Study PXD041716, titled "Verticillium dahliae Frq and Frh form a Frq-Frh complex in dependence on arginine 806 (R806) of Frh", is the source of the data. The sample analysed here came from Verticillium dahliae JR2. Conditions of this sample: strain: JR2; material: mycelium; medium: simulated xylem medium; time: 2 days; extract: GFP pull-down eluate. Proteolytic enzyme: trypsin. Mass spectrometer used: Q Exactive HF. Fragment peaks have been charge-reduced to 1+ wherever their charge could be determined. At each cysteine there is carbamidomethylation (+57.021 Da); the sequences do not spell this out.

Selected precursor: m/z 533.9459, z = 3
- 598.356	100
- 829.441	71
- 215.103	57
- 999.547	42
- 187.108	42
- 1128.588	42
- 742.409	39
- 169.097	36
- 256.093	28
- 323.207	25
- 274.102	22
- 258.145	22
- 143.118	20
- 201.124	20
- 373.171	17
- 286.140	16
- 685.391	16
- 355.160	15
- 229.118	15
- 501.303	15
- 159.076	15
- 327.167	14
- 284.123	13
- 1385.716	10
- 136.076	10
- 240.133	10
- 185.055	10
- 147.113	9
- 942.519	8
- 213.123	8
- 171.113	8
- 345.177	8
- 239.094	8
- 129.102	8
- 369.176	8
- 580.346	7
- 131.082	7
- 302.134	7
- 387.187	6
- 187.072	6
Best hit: VDSAVEGLSGSPPKEK
Confidence: near certain, 99%
Other contenders: none
Monoisotopic mass: 1598.8152 Da | Intensity explained: 88% | Bonds covered: 12 of 15 | Species: Verticillium dahliae | Stretches of unproven order: V1-D2, P13-E15
Annotation: 147.11 y1; 501.30 y4; 598.36 y5; 685.39 y6; 742.41 y7; 829.44 y8; 942.52 y9; 999.55 y10; 1128.59 y11; 1385.72 y14; 215.10 b2; 302.13 b3; 373.17 b4; 129.10 y1-H2O; 258.15 y2-H2O; 580.35 y5-H2O; 284.12 b3-H2O; 355.16 b4-H2O; 187.11 a2; 345.18 a4; 131.08 int. SA-CO; 143.12 int. AV-CO; 159.08 int. SA; 171.11 int. AV; 187.07 int. EG; 201.12 int. LS; 229.12 int. VE; 256.09 int. DSA-H2O; 274.10 int. DSA; 286.14 int. VEG; 323.21 int. PPK; 387.19 int. SAVE